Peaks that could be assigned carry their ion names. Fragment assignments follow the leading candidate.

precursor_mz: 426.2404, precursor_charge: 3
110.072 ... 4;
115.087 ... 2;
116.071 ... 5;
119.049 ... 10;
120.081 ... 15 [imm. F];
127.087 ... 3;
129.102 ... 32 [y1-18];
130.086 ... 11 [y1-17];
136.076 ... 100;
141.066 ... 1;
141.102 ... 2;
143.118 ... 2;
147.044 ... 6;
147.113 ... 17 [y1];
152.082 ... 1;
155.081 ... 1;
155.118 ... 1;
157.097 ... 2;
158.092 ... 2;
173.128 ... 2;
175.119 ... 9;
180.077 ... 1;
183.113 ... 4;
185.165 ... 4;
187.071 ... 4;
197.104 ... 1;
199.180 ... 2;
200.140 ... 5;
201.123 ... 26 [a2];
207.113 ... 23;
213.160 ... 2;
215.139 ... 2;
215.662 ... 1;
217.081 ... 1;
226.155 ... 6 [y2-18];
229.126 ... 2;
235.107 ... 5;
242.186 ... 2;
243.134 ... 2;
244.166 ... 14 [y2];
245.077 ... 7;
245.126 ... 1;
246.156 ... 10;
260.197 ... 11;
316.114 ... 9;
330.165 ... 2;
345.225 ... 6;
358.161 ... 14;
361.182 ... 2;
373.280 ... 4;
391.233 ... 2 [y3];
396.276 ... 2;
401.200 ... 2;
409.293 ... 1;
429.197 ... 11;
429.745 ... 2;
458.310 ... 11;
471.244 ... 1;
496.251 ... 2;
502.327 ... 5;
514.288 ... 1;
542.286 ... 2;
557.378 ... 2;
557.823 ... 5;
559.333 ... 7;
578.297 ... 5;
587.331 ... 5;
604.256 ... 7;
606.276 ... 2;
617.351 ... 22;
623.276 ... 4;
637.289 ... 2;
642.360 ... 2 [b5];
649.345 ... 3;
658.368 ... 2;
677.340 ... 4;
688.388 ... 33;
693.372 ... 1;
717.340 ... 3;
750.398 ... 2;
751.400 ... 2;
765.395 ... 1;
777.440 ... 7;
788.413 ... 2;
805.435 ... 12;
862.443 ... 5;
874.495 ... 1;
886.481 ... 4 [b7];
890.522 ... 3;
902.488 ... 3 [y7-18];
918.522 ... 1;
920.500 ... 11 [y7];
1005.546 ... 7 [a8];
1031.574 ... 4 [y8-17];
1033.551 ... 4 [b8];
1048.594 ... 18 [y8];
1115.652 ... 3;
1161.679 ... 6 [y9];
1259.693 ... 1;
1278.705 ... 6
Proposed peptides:
1) DLKERPFFPK (99%)
Formula: C61H93N15O15
Precursor mass error: +1.4 ppm
Share of listed intensity explained: 28%
Bonds covered: 7 of 9
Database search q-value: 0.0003
Protein match: Nucleoside diphosphate kinase (NDPK3, V9NBF3)
Protein's organism: Brachypodium distachyon
Residues whose order the peaks leave open: E4-R5, P6-F7

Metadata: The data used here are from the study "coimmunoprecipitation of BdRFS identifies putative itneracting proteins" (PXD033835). The sample was taken from Brachypodium distachyon. The sample: material: leaf; health: healthy; extract: co-immunoprecipitation eluate, in-gel trypsin digest. Digestion was done with trypsin. MS/MS acquired on Q Exactive HF. Peaks come from MaxQuant's processed lists, in which most multiply charged fragments are given as 1+.